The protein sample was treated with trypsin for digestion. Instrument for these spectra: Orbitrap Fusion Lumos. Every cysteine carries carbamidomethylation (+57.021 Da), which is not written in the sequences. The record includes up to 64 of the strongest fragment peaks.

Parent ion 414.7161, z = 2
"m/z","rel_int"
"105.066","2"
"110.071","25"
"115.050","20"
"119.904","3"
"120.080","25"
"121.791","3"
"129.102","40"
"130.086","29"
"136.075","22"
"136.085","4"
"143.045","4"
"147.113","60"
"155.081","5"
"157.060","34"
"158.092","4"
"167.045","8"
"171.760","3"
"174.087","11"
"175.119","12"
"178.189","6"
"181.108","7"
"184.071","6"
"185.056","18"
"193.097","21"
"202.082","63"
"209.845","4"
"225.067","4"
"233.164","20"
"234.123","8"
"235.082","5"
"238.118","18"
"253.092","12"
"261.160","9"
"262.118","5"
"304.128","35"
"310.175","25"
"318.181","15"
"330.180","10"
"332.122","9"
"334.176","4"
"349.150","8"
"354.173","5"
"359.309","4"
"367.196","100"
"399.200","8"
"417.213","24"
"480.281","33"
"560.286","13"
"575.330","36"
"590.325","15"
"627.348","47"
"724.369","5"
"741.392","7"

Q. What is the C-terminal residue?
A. Lysine [K].

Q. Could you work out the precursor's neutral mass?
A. First m/z − 1.00728, then × 2: 827.418 Da.

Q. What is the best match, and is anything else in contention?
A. SNFIGYK [very high, 99%]

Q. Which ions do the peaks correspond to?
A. [(147.113, "y1 +K"), (310.175, "y2 +Y"), (367.196, "y3 +G"), (480.281, "y4 +I"), (627.348, "y5 +F"), (741.392, "y6 +N"), (202.082, "b2 +SN"), (349.150, "b3 +F"), (129.102, "y1-H2O"), (130.086, "y1-NH3"), (724.369, "y6-NH3"), (184.071, "b2-H2O"), (185.056, "b2-NH3"), (332.122, "b3-NH3"), (174.087, "a2"), (233.164, "internal-FI-CO"), (234.123, "internal-NF-CO"), (261.160, "internal-FI"), (262.118, "internal-NF"), (318.181, "internal-FIG"), (334.176, "internal-IGY"), (120.080, "F immonium"), (136.075, "Y immonium")]

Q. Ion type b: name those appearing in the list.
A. b2 and b3.